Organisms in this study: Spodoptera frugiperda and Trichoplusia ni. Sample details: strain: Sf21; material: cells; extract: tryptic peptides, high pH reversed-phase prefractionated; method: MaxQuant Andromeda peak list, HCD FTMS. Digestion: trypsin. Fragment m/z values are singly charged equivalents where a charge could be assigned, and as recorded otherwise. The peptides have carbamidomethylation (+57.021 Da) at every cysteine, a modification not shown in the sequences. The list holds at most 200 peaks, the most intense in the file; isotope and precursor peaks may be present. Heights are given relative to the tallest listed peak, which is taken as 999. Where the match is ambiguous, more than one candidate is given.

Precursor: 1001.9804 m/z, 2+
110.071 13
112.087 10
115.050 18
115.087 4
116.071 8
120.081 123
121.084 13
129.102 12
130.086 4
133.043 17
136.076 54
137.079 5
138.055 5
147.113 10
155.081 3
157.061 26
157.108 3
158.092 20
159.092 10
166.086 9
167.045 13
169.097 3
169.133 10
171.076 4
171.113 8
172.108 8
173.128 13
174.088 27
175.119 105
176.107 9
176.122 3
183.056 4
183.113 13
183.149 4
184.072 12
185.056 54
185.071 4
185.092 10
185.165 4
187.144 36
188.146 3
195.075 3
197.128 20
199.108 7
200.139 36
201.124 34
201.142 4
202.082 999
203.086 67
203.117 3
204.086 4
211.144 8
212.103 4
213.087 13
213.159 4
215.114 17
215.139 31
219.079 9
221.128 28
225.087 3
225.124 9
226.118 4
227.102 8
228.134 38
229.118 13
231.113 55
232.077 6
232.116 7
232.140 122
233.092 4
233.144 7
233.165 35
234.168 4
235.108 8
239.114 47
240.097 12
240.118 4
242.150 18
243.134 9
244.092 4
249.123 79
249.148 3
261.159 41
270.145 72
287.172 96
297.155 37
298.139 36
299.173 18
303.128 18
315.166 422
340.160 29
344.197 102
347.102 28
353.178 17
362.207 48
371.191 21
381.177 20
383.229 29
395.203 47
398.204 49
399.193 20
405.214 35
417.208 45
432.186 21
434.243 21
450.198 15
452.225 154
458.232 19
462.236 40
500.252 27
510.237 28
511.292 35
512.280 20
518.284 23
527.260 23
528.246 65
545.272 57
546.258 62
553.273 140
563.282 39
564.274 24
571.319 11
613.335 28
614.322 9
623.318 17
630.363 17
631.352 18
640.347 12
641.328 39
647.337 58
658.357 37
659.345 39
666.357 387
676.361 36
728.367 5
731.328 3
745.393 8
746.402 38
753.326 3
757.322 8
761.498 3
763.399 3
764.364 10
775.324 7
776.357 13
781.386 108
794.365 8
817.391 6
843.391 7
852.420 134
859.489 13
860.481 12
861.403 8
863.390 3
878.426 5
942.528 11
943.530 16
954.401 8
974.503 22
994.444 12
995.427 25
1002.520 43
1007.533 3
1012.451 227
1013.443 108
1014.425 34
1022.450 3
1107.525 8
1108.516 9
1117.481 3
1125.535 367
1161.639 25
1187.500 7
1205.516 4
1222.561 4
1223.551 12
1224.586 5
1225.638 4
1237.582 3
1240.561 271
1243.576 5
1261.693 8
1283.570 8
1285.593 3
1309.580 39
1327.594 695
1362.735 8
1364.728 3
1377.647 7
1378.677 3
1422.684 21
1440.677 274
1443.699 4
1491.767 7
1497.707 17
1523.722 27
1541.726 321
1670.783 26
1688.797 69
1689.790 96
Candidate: SNIFTLSDICADLTGYGR (very strong)
Modifications: only the fixed ones | Chemical formula: C86H135N23O30S | Error: -0.2 ppm | Stretches of unproven order: S1-N2
Fragment ions: 202.082 b2, 1327.594 y12, 315.166 b3, 666.357 y6, 1125.535 y10, 1541.726 y14, 1440.677 y13, 1240.561 y11, 1012.451 y9, 452.225 y4, 553.273 y5, 852.420 y8, 120.081 F immonium, 232.140 y2, 781.386 y7, 175.119 y1, 344.197 int. IFT-H2O, 1689.790 y15 13C, 287.172 a3, 249.123 int. FT, 1688.797 y15, 203.086 b2 13C, 546.258 b5-NH3, 545.272 b5-H2O, 231.113 int. FT-H2O, 136.076 Y immonium, 185.056 b2-NH3, 362.207 int. IFT, 395.203 y3, 261.159 int. IF, 462.236 b4, 1309.580 y12-H2O, 563.282 b5, 659.345 b6-NH3, 228.134 int. NI, 658.357 b6-H2O, 297.155 b3-H2O, 200.139 int. NI-CO, 298.139 b3-NH3, 676.361 b6, 187.144 int. TL-CO, 233.165 int. IF-CO, 201.124 int. LS, 215.139 int. TL, 221.128 int. FT-CO, 347.102 int. CAD, 1523.722 y14-H2O, 174.088 a2, 1670.783 y15-H2O, 995.427 y9-NH3, 434.243 a4, 158.092 y1-NH3, 197.128 int. TL-H2O, 133.043 C(cam) immonium, 215.114 y2-NH3, 183.113 int. LS-H2O, 121.084 F immonium 13C, 229.118 int. DI, 173.128 int. LS-CO, 184.072 b2-H2O, 994.444 y9-H2O, 112.087 R-NH3 immonium, 764.364 y7-NH3, 1108.516 y10-NH3, 861.403 b8-NH3, 745.393 b7-H2O, 1107.525 y10-H2O, 232.116 int. FT-H2O 13C, 233.144 y2 13C, 232.077 int. CA, 137.079 Y immonium 13C, 878.426 b8, 234.168 int. IF-CO 13C, 201.142 int. NI-CO 13C, 176.122 y1 13C, 157.108 y1-H2O, 188.146 int. TL-CO 13C, 763.399 b7